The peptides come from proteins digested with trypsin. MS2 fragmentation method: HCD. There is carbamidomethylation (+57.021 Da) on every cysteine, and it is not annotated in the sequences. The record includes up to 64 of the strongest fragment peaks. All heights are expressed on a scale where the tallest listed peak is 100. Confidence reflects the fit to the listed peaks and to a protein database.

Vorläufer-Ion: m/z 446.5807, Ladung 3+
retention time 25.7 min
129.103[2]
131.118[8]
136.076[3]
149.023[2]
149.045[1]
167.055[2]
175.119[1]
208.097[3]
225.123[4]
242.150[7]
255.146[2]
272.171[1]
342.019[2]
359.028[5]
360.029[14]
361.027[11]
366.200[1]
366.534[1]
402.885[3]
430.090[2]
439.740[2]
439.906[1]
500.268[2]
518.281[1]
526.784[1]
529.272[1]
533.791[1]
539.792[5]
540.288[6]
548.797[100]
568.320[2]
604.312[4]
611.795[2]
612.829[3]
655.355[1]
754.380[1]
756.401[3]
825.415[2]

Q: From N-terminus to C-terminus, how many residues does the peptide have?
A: 12 residues.

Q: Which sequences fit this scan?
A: LQPSRTSPQAPR (confidence 99%)

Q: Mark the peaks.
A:
* 548.797 = y10^2
* 242.150 = b2
* 540.288 = y10-17^2
* 539.792 = y10-18^2
* 225.123 = b2-17
* 604.312 = y11-17^2
* 756.401 = y7
* 612.829 = y11^2
* 255.146 = y2-17
* 500.268 = y9^2
* 568.320 = y5
* 175.119 = y1
* 366.534 = y10^3 13C
* 366.200 = y10^3
* 533.791 = b10^2
* 655.355 = y6
* 272.171 = y2
* 529.272 = int(PSRTS)